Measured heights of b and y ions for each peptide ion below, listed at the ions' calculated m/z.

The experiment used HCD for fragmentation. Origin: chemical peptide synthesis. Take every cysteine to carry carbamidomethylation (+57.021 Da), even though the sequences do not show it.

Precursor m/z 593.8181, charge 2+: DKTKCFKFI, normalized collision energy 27
132.102	7.0 <y1>
244.129	16.0 <b2>
279.170	40.0 <y2>
345.177	5.0 <b3>
407.265	3.0 <y3>
454.737	24.0 <b7^2+>
472.257	3.0 <y7^2+>
473.272	4.0 <b4>
528.271	100.0 <b8^2+>
536.305	35.0 <y8^2+>
554.334	4.0 <y4>
633.302	5.0 <b5>
714.364	9.0 <y5>
780.371	8.0 <b6>
842.459	9.0 <y6>
908.466	31.0 <b7>
943.507	24.0 <y7>
1055.534	2.0 <b8>

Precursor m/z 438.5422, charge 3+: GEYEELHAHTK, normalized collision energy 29
147.113	8.0 <y1>
187.071	35.0 <b2>
248.160	14.0 <y2>
297.161	6.0 <y5^2+>
353.703	8.0 <y6^2+>
385.219	11.0 <y3>
418.225	17.0 <y7^2+>
456.257	18.0 <y4>
482.746	32.0 <y8^2+>
564.278	100.0 <y9^2+>
593.315	22.0 <y5>
706.399	13.0 <y6>
835.442	20.0 <y7>
964.485	6.0 <y8>

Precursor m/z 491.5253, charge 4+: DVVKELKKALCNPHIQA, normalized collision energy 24
215.103	10.5 <b2>
218.114	5.3 <y2>
464.931	21.1 <y12^3+>
466.931	5.3 <b12^3+>
544.968	42.1 <b14^3+>
550.643	5.3 <y14^3+>
565.309	10.5 <y5>
571.309	10.5 <b5>
582.663	47.4 <b15^3+>
583.666	57.9 <y15^3+>
625.349	100.0 <b16^3+>
816.948	15.8 <b14^2+>

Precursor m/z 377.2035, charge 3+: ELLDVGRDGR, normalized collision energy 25
232.140	12.0 <y2>
243.134	2.0 <b2>
280.649	20.0 <y5^2+>
330.183	57.0 <y6^2+>
387.696	100.0 <y7^2+>
444.238	80.0 <y8^2+>
500.780	4.0 <y9^2+>

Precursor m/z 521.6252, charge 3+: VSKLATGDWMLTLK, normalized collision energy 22
147.113	8.0 <y1>
187.108	12.0 <b2>
237.668	1.0 <y4^2+>
260.197	7.0 <y2>
300.689	6.0 <b6^2+>
303.188	7.0 <y5^2+>
315.203	3.0 <b3>
329.200	2.0 <b7^2+>
361.245	20.0 <y3>
386.714	21.0 <b8^2+>
396.228	27.0 <y6^2+>
428.287	2.0 <b4>
453.741	7.0 <y7^2+>
474.329	54.0 <y4>
479.753	16.0 <b9^2+>
482.252	3.0 <y8^2+>
499.324	8.0 <b5>
532.776	7.0 <y9^2+>
545.273	5.0 <b10^2+>
568.294	1.0 <y10^2+>
600.372	7.0 <b6>
601.816	2.0 <b11^2+>
605.369	63.0 <y5>
652.339	2.0 <b12^2+>
657.393	5.0 <b7>
688.884	27.0 <y12^2+>
732.400	100.0 <y13^2+>
772.420	32.0 <b8>
791.448	26.0 <y6>
906.475	6.0 <y7>
958.499	10.0 <b9>
963.497	9.0 <y8>
1064.544	2.0 <y9>
1089.540	3.0 <b10>
1135.582	1.0 <y10>
1248.666	2.0 <y11>

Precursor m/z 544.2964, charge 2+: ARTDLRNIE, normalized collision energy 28
148.060	8.7 <y1>
228.146	8.7 <b2>
357.206	13.0 <b6^2+>
414.228	21.7 <b7^2+>
444.220	100.0 <b4>
470.770	26.1 <b8^2+>
557.304	4.3 <b5>
644.373	95.7 <y5>
759.400	8.7 <y6>
860.447	17.4 <y7>

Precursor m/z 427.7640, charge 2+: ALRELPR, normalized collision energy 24
175.119	52.0 <y1>
185.128	33.0 <b2>
272.172	46.0 <y2>
292.182	6.0 <b5^2+>
335.703	19.0 <y5^2+>
340.708	6.0 <b6^2+>
341.230	26.0 <b3>
385.256	61.0 <y3>
392.245	7.0 <y6^2+>
470.272	44.0 <b4>
514.298	72.0 <y4>
583.356	100.0 <b5>
680.409	35.0 <b6>

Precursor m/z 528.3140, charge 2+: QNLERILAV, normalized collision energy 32
118.086	73.0 <y1>
189.123	79.0 <y2>
243.109	21.0 <b2>
321.172	6.0 <b5^2+>
356.193	8.0 <b3>
377.714	13.0 <b6^2+>
469.775	30.0 <b8^2+>
571.393	30.0 <y5>
641.337	13.0 <b5>
700.435	76.0 <y6>
754.421	20.0 <b6>
813.519	100.0 <y7>
867.505	28.0 <b7>
927.562	43.0 <y8>
938.542	18.0 <b8>

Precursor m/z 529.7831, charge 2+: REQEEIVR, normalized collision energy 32
175.119	100.0 <y1>
272.130	2.0 <b4^2+>
274.187	5.0 <y2>
286.151	8.0 <b2>
336.651	5.0 <b5^2+>
387.271	30.0 <y3>
414.210	5.0 <b3>
516.314	24.0 <y4>
543.252	28.0 <b4>
645.357	8.0 <y5>
672.295	80.0 <b5>
773.415	26.0 <y6>
785.379	76.0 <b6>
884.447	71.0 <b7>
902.458	39.0 <y7>

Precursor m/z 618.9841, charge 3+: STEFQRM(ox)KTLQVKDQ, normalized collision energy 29
147.076	86.0 <y1>
189.087	87.7 <b2>
262.103	84.2 <y2>
309.166	5.3 <y5^2+>
318.130	33.3 <b3>
365.708	3.5 <y6^2+>
375.182	3.5 <b6^2+>
390.198	77.2 <y3>
416.232	5.3 <y7^2+>
465.198	8.8 <b4>
480.280	10.5 <y8^2+>
489.267	61.4 <y4>
512.748	17.5 <b8^2+>
563.271	63.1 <b9^2+>
617.325	61.4 <y5>
619.814	19.3 <b10^2+>
631.848	19.3 <y10^2+>
683.843	24.6 <b11^2+>
695.877	28.1 <y11^2+>
730.409	59.7 <y6>
733.377	38.6 <b12^2+>
749.358	14.0 <b6>
769.411	75.4 <y12^2+>
797.424	52.6 <b13^2+>
831.457	42.1 <y7>
833.933	100.0 <y13^2+>
854.938	59.7 <b14^2+>
884.457	10.5 <y14^2+>
896.393	8.8 <b7>
1024.488	15.8 <b8>
1125.536	5.3 <b9>
1238.620	3.5 <b10>

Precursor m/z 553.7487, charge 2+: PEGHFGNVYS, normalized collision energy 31
106.050	10.0 <y1>
227.103	7.0 <b2>
269.113	47.0 <y2>
284.124	1.0 <b3>
313.140	5.0 <b6^2+>
370.162	93.0 <b7^2+>
419.696	59.0 <b8^2+>
421.183	17.0 <b4>
501.227	2.0 <b9^2+>
568.251	12.0 <b5>
625.273	6.0 <b6>
739.316	64.0 <b7>
838.384	100.0 <b8>
880.395	4.0 <y8>
1001.448	3.0 <b9>
1009.437	2.0 <y9>